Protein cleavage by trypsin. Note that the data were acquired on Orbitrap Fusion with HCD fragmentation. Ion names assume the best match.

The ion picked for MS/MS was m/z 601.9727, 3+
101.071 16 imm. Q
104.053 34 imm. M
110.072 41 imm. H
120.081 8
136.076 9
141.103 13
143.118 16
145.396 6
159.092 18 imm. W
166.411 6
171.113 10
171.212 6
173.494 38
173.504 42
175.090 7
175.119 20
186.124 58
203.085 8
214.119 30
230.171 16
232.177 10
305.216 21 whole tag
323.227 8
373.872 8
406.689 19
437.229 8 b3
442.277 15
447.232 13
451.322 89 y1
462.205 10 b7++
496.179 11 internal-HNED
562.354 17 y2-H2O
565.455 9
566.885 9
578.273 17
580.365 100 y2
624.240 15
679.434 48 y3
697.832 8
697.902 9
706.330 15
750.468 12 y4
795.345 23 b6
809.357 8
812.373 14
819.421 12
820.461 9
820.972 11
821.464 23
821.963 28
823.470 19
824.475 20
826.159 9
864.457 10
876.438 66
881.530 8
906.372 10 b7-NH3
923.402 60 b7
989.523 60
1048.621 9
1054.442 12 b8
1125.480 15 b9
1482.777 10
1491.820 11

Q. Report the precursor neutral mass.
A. It is 1802.896 Da, since (m/z − 1.00728) × 3 gives that value.

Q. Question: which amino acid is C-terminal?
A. Lysine, i.e. K.

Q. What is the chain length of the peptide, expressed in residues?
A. A total of 12 residues.

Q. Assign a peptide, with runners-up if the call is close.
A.
* WLHNEDQMAVEK(+304.21): confident

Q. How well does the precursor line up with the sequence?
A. By calculation the m/z is 601.9721, which means an error of +0.9 ppm.

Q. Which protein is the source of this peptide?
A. Transaldolase (Taldo1, Q93092), residues 296 to 307.

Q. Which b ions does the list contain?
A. b3, b6, b7, b8 and b9.

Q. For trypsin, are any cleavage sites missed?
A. No missed sites.